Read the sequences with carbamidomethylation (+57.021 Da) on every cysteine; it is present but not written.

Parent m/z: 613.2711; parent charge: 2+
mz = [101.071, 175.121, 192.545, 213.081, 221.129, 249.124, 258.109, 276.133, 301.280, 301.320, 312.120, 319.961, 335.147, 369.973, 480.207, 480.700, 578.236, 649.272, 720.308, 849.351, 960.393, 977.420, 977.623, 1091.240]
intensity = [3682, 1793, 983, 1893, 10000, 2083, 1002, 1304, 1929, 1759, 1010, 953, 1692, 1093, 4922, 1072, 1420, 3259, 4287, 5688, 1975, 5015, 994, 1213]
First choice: TFQEAANECR (confidence 99%)
Modified residues: only the fixed ones; Formula: C49H76N16O19S; Calculated monoisotopic mass: 1224.5193 Da; Intensity explained: 81%; Bond coverage: 7 of 9; Protein's organism: Homo sapiens; Observed mass: 1224.528 Da; Peptide ends: one end was not made by the enzyme; Residues whose order the peaks leave open: T1-F2, N7-E8
Labelled peaks: y_1 175.121, y_2 335.147, y_4 578.236, y_5 649.272, y_6 720.308, y_7 849.351, y_8 977.420, b_2 249.124, y_8-NH3 960.393, y_8-H2O++ 480.207, y_8-NH3++ 480.700, a_2 221.129, int(QE) 258.109, int(FQ) 276.133, Q immonium 101.071

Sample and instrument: organism=Homo sapiens. Conditions of this sample: material: articular cartilage; clinical group: normal (Collins grade 0-1); treatment: no treatment; time: 21 days culture; medium: low-glucose phenol red-free DMEM. The protein sample was treated with trypsin for digestion. Spectra were recorded on Q Exactive HF-X using HCD fragmentation.